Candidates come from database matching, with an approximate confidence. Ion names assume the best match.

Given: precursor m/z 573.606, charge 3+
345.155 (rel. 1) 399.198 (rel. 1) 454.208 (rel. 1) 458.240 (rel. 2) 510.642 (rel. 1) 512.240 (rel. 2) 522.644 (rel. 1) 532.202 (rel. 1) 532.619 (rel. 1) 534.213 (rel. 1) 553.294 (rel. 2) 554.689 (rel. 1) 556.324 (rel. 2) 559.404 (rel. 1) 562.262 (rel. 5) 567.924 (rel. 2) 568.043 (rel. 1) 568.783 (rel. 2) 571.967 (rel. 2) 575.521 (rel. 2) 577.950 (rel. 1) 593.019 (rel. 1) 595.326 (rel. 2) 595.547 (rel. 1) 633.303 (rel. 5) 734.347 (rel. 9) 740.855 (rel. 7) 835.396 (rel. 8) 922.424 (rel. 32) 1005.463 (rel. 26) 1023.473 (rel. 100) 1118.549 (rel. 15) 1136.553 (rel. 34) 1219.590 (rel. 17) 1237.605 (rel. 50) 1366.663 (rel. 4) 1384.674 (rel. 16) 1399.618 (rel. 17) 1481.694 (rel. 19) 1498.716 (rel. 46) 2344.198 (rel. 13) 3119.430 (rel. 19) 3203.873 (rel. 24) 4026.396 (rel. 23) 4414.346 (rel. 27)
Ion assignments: 399.198 -> y3 | 512.240 -> y9++ | 562.262 -> y4 | 567.924 -> precursor-NH3+++ | 568.783 -> y10++ | 633.303 -> y5 | 734.347 -> y6 | 740.855 -> y13-H2O++ | 835.396 -> y7 | 922.424 -> y8 | 1005.463 -> y9-H2O | 1023.473 -> y9 | 1118.549 -> y10-H2O | 1136.553 -> y10 | 1219.590 -> y11-H2O | 1237.605 -> y11 | 1366.663 -> y12-H2O | 1384.674 -> y12 | 1481.694 -> y13-NH3 | 1498.716 -> y13
Leading candidate: GYNFTITSTTAYDHK (99%)
PTMs: none; Elemental formula: C77H111N19O26; Intensity explained: 73%; Bond coverage: 11 of 14; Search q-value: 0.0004; Protein match: Spore cortex-lytic enzyme pre-pro-form (sleC, Q188Z5); Precursor neutral mass: 1717.796 Da; Residues the ladder does not order: G1-Y2, D13-K15

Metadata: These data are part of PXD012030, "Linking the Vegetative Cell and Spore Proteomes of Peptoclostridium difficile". The sample derives from Clostridioides difficile 630. Conditions of this sample: strain: 630; method: 15N metabolic labelling; ZIC-HILIC fractionation; nanoLC FT-ICR MS/MS. Cleaved with trypsin.